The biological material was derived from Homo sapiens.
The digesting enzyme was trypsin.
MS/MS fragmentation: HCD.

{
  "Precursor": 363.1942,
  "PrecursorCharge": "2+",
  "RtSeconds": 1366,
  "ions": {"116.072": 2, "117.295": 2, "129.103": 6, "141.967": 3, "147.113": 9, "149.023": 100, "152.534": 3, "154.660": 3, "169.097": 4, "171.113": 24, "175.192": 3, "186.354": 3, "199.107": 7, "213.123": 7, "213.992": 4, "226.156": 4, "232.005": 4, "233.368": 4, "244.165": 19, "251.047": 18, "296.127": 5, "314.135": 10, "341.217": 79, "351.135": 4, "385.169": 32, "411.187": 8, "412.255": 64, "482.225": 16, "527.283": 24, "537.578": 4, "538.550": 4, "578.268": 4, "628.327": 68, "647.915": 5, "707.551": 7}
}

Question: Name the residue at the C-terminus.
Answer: Lysine, symbol K.

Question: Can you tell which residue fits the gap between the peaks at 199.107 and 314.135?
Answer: A gap of 115.028 fits aspartate (D), residue mass 115.027.

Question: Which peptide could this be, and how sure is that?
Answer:
- PTDAPPK (near certain)

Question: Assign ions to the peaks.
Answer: 129.103 (y1-H2O); 147.113 (y1); 169.097 (int. AP); 171.113 (a2); 199.107 (b2); 226.156 (y2-H2O); 244.165 (y2); 296.127 (b3-H2O); 314.135 (b3); 341.217 (y3); 385.169 (b4); 412.255 (y4); 482.225 (b5); 527.283 (y5); 628.327 (y6)